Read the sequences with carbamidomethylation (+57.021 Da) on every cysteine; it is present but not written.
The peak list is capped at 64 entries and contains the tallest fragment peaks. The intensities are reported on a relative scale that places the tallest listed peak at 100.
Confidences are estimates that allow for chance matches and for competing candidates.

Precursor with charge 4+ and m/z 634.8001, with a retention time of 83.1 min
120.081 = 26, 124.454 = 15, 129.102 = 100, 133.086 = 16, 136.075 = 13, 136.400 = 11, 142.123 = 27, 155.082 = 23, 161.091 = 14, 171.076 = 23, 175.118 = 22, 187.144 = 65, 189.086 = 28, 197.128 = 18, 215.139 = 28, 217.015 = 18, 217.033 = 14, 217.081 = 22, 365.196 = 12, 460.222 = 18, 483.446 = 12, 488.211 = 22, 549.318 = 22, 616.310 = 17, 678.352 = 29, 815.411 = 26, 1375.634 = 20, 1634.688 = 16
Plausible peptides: {"ITSEDPGEGFKPSSGTMHELNFR": "90%"}
Chemical formula: C109H166N30O38S | Backbone bonds with an ion: 6 of 22 | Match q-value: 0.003 | Organism: Aspergillus fumigatus | Measured neutral mass: 2535.171 Da
Matched peaks: [(187.14, "a2"), (678.35, "y5"), (215.14, "b2"), (815.41, "y6"), (120.08, "Imm-F"), (549.32, "y4"), (488.21, "int PGEGF"), (175.12, "y1"), (1375.63, "y12"), (197.13, "b2-H2O"), (616.31, "int PGEGFK")]

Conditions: Taxonomy: Aspergillus fumigatus CEA10. The sample: strain: CEA10; extract: SDS buffer extract. Digestion was done with trypsin. The experiment used Q Exactive HF as its mass spectrometer.